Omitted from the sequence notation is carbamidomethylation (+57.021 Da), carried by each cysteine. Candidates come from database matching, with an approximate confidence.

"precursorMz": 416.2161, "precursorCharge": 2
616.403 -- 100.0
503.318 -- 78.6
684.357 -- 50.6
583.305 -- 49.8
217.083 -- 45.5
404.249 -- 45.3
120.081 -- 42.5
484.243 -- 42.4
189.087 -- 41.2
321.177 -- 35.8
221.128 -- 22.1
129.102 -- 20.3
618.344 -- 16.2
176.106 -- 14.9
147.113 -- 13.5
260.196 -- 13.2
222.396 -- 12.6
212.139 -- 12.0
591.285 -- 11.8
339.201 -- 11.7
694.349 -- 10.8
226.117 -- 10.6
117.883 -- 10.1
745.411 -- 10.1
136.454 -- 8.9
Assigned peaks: 147.113 [y(1)], 321.177 [y(3)], 484.243 [y(4)], 583.305 [y(5)], 684.357 [y(6)], 129.102 [y(1)-18], 221.128 [a(2)], 120.081 [imm F]
Leading candidate: FTVYSSK
Reliability: 0.99
Modifications: none
Theoretical neutral mass: 830.4174 Da
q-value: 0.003
Residues whose order the peaks leave open: none

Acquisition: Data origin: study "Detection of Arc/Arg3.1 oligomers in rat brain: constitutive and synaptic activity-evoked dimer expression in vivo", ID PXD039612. Sample origin: Rattus norvegicus. The protein sample was treated with trypsin for digestion. Precursors were fragmented using HCD; instrument: Orbitrap Exploris 480.